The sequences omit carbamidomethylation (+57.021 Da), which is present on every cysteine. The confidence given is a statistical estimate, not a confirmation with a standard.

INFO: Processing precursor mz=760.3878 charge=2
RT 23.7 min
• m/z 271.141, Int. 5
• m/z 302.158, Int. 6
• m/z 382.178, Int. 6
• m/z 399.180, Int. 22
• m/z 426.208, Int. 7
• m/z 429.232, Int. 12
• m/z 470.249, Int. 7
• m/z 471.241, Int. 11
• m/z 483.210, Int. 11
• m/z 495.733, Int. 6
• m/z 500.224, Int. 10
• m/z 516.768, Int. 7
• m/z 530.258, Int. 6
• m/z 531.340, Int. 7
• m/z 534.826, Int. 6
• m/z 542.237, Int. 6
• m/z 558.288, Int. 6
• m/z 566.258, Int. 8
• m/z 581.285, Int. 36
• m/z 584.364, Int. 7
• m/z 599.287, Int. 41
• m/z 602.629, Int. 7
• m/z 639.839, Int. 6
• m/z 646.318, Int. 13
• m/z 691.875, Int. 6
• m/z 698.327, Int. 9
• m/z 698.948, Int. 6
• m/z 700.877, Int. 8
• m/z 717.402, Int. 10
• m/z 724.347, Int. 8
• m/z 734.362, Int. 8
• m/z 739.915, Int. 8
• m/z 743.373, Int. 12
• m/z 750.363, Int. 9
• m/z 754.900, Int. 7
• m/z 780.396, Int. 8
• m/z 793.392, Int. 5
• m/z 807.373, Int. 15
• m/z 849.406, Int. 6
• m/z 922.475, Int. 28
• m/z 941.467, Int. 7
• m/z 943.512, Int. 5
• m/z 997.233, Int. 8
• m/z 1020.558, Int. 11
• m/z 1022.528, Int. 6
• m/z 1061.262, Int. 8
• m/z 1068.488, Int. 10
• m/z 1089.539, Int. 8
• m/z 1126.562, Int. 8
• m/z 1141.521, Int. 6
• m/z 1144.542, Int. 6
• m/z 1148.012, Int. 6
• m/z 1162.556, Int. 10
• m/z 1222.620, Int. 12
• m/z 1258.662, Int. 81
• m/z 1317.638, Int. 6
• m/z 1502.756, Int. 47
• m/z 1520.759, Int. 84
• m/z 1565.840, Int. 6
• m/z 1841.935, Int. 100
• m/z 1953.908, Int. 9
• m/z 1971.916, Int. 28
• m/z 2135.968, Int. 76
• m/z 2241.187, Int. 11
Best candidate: NFHTVPYMVGINK (99%)
Chemical formula: C70H106N18O18S
Calculated mass: 1518.7653 Da
Bonds covered: 6 of 12
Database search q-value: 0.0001
Protein: Liver carboxylesterase 1 (CES1, P23141)
Position in protein: 340-352
Measured neutral mass: 1518.761 Da
Residues whose order the peaks leave open: N1-F2, P6-M8, G10-K13
Annotated peaks: 1020.558 (y9); 1258.662 (y11); 399.180 (b3); 500.224 (b4); 599.287 (b5); 495.733 (b8^2+); 1089.539 (b9); 581.285 (b5-H2O)

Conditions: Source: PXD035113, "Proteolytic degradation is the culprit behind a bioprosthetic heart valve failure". Derived from Homo sapiens. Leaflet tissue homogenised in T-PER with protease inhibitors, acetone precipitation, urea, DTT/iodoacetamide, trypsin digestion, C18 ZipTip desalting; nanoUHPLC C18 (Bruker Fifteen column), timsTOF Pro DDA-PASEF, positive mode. The proteins were cleaved with trypsin.